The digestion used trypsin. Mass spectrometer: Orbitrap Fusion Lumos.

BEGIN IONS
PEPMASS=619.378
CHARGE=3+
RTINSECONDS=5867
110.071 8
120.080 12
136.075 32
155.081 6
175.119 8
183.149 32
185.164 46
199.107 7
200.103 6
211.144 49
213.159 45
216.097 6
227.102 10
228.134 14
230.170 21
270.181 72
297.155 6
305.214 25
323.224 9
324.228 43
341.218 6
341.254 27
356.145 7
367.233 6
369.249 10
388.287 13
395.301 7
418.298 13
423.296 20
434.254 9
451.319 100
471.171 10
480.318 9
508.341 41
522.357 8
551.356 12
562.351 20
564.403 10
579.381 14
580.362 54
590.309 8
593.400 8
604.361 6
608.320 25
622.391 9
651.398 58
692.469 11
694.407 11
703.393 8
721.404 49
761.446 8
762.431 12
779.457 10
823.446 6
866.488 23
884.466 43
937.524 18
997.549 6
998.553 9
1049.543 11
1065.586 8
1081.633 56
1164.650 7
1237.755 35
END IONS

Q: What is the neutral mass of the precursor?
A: By the relation M = (m/z − 1.00728) × 3, M is 1855.112 Da.

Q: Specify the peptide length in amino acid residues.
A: It contains 15 residues.

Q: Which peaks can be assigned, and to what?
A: a2 (185.164), b2 (213.159), b3 (270.181), cleaved tag (305.214), PII internal (324.228), IVQ internal (341.218), a4 (341.254), LGVP internal (367.233), b4 (369.249), VPII internal (423.296), y1 (451.319), PIIVQ internal (551.356), y2-H2O (562.351), b6 (579.381), y2 (580.362), PIIVQA internal (622.391), y3 (651.398), b7 (692.469), y4-H2O (761.446), y4-NH3 (762.431), y4 (779.457), y5 (866.488), y6 (937.524), y7 (1065.586), y8 (1164.650)

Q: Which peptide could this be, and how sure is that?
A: VLGVPIIVQASQAEK[TMTpro] - very strong, 99%

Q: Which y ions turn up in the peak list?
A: y1, y2, y3, y4, y5, y6, y7 and y8.

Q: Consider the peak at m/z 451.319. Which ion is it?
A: m/z 451.319 corresponds to y1, i.e. the last residue (K), charge 1+.